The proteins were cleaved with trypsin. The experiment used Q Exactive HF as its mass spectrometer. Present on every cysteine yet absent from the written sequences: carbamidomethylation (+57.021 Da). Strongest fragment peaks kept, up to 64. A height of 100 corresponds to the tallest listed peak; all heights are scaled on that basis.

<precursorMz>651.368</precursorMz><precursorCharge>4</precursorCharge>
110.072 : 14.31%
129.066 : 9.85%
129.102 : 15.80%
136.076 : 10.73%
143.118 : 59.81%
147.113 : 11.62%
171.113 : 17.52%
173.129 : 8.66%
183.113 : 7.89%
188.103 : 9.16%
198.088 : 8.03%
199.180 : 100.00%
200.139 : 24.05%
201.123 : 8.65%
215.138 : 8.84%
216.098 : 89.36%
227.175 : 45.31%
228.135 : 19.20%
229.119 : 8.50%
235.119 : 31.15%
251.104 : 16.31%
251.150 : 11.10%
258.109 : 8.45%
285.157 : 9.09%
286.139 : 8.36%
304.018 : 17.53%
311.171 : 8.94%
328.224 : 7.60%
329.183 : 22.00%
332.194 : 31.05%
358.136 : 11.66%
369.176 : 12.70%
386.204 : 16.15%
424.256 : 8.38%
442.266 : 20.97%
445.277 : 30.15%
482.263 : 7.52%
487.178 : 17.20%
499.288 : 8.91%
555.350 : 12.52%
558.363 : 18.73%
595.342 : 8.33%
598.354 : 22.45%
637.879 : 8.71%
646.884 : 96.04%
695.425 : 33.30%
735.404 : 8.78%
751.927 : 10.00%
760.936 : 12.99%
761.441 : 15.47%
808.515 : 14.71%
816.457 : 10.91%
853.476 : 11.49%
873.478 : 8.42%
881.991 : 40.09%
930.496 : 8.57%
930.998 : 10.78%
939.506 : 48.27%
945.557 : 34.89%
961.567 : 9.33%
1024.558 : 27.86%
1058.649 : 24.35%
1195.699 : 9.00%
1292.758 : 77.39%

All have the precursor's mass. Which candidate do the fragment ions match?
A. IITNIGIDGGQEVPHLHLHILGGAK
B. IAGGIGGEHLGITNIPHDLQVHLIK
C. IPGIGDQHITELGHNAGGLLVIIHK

Chosen: A (IITNIGIDGGQEVPHLHLHILGGAK). b and y ions matched: 21 for A, 1 for B and 2 for C.

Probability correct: 0.99
Peak labels:
Imm-H: 110.072
int GA: 129.066
y1-H2O+: 129.102
int IG-CO: 143.118
y1+: 147.113
int IG: 171.113
int TN-CO: 188.103
int TN-H2O: 198.088
a2+: 199.180
y2-H2O+: 200.139
y2-NH3+: 201.123
int IT: 215.138
int TN: 216.098
b2+: 227.175
int NI: 228.135
int ID: 229.119
int PH: 235.119
int HL: 251.150
int QE: 258.109
int NIG: 285.157
int GID: 286.139
int ITN-H2O: 311.171
b3+: 328.224
int ITN: 329.183
y4+: 332.194
int DGGQ: 358.136
int TNIG: 386.204
b4-H2O+: 424.256
b4+: 442.266
y5+: 445.277
b5+: 555.350
y6+: 558.363
b6-NH3+: 595.342
y11++: 598.354
y12++: 646.884
y7+: 695.425
int PHLHLH: 735.404
y14-H2O++: 751.927
y14++: 760.936
y14++ 13C: 761.441
y8+: 808.515
y15-NH3++: 816.457
y16++: 853.476
y17-NH3++: 873.478
y17++: 881.991
y18-H2O++: 930.496
y18-NH3++: 930.998
y18++: 939.506
y9+: 945.557
y20++: 1024.558
y10+: 1058.649
y11+: 1195.699
y12+: 1292.758